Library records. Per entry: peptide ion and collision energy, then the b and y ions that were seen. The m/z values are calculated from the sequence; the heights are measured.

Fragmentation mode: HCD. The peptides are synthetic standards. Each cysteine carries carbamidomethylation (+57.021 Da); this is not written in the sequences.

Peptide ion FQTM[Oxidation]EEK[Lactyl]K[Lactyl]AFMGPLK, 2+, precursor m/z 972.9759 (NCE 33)
147.113	274 = y1
260.197	68 = y2
276.134	607 = b2
357.250	368 = y3
377.182	194 = b3
414.271	999 = y4
524.217	53 = b4
545.312	599 = y5
582.328	30 = y9(2+)
653.260	37 = b5
692.380	566 = y6
763.417	769 = y7
782.303	28 = b6
835.412	21 = y13(2+)
963.533	575 = y8
982.419	36 = b7
1163.649	449 = y9
1182.535	22 = b8
1292.692	325 = y10
1421.734	386 = y11
1568.770	76 = y12
1669.818	114 = y13

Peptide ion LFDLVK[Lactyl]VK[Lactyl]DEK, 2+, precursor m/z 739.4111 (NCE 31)
147.113	480 = y1
261.160	561 = b2
276.155	145 = y2
376.187	999 = b3
391.182	272 = y3
445.745	6 = y6(2+)
489.271	85 = b4
495.279	183 = y7(2+)
551.821	16 = y8(2+)
588.339	13 = b5
591.298	561 = y4
609.335	92 = y9(2+)
690.367	406 = y5
788.455	32 = b6
887.524	13 = b7
890.483	545 = y6
989.551	394 = y7
1087.640	38 = b8
1102.635	171 = y8
1202.667	132 = b9
1217.662	246 = y9
1364.731	82 = y10

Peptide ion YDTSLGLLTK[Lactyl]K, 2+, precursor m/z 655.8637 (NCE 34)
147.113	999 = y1
279.098	372 = b2
347.229	611 = y2
448.277	371 = y3
561.361	245 = y4
674.445	94 = y5
731.466	669 = y6
844.550	202 = y7
931.582	233 = y8
1032.630	218 = y9

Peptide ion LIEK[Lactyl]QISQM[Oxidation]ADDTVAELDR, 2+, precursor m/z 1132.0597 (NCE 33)
175.119	667 = y1
227.175	444 = b2
290.146	203 = y2
356.218	244 = b3
403.230	520 = y3
532.273	374 = y4
556.334	393 = b4
603.310	848 = y5
684.393	433 = b5
702.378	297 = y6
797.477	186 = b6
803.426	524 = y7
884.509	68 = b7
918.453	530 = y8
1033.480	427 = y9
1104.517	687 = y10
1251.552	334 = y11
1379.611	170 = y12
1466.643	999 = y13
1579.727	371 = y14
1707.785	201 = y15

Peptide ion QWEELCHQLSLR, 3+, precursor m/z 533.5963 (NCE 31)
175.119	999 = y1
288.203	195 = y2
375.235	449 = y3
377.222	436 = y6(2+)
457.237	812 = y7(2+)
488.319	829 = y4
513.779	538 = y8(2+)
578.301	613 = y9(2+)
616.378	645 = y5
642.822	168 = y10(2+)
735.862	149 = y11(2+)
753.437	363 = y6
913.467	320 = y7
983.404	25 = b7
1026.551	18 = y8
1155.594	41 = y9

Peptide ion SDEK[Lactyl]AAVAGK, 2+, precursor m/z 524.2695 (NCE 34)
147.113	196 = y1
203.066	430 = b2
204.134	412 = y2
275.171	709 = y3
302.135	4 = b5(2+)
332.109	92 = b3
358.719	61 = y7(2+)
374.240	282 = y4
387.187	7 = b7(2+)
423.240	34 = y8(2+)
445.277	426 = y5
480.753	7 = y9(2+)
516.314	999 = y6
532.225	86 = b4
603.262	75 = b5
674.299	49 = b6
716.430	444 = y7
773.368	13 = b7
845.473	301 = y8
960.500	38 = y9

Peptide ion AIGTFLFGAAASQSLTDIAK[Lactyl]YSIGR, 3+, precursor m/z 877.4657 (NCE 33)
175.119	246 = y1
185.128	146 = b2
232.140	464 = y2
242.150	66 = b3
343.198	40 = b4
345.224	210 = y3
432.257	492 = y4
490.266	150 = b5
595.320	730 = y5
603.350	67 = b6
750.419	65 = b7
795.436	577 = y6
807.440	41 = b8
866.473	999 = y7
878.477	744 = b9
949.514	135 = b10
979.557	376 = y8
1020.551	88 = b11
1094.584	537 = y9
1195.632	798 = y10
1308.716	144 = y11
1395.748	282 = y12
1610.838	66 = y14

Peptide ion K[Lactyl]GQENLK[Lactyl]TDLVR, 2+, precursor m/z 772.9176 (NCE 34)
175.119	761 = y1
258.145	347 = b2
274.187	245 = y2
386.203	454 = b3
387.271	356 = y3
502.298	262 = y4
515.246	161 = b4
603.346	781 = y5
629.289	84 = b5
742.373	60 = b6
803.462	999 = y6
916.546	425 = y7
1030.589	832 = y8
1159.632	732 = y9
1271.648	69 = b10
1287.690	250 = y10
1344.712	562 = y11

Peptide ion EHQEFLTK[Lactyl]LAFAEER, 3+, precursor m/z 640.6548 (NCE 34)
175.119	999 = y1
304.162	84 = y2
433.204	88 = y3
504.241	152 = y4
635.327	106 = b10(2+)
651.310	227 = y5
671.278	75 = b5
722.347	307 = y6
835.431	183 = y7

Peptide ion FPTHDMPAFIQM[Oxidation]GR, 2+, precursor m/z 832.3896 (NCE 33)
175.119	613 = y1
245.128	999 = b2
483.235	244 = b4
507.234	260 = y4
598.262	427 = b5
659.805	360 = y11(2+)
729.302	401 = b6
758.855	197 = y13(2+)
935.477	964 = y8
1066.517	503 = y9
1181.544	367 = y10
1419.651	141 = y12